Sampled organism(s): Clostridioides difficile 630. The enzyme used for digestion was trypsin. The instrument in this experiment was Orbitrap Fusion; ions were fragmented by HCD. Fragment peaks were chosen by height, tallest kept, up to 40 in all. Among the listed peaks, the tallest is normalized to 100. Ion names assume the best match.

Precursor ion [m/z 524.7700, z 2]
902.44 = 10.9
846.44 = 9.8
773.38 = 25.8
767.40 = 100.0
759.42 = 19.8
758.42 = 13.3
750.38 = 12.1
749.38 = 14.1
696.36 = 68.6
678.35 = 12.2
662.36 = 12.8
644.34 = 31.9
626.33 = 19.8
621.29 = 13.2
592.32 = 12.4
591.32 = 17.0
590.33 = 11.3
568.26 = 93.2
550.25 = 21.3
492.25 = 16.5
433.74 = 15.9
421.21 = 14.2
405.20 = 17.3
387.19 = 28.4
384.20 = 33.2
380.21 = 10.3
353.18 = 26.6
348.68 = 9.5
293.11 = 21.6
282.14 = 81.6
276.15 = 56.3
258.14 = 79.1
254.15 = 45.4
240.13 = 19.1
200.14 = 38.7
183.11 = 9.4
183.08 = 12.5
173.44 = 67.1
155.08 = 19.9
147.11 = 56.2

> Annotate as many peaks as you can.
y1 +K 147.11 | y2 +E 276.15 | y3 +E 405.20 | y4 +Y 568.26 | y5 +K 696.36 | y5 2+ 348.68 | y6 +A 767.40 | y6 2+ 384.20 | y7 2+ +V 433.74 | b2 +[Gln->pyro-Glu]-QA 183.08 | b3 +V 282.14 | b4 +A 353.18 | b6 +KY 644.34 | b7 +E 773.38 | b7 2+ 387.19 | b8 +E 902.44 | y2-H2O 258.14 | y4-H2O 550.25 | y5-H2O 678.35 | y6-H2O 749.38 | y6-NH3 750.38 | b6-H2O 626.33 | a2 155.08 | a3 254.15 | internal AK 200.14 | internal YE 293.11 | internal KYE 421.21 | internal AKYE 492.25

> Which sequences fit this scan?
[Gln->pyro-Glu]-QAVAKYEEK, probability 99%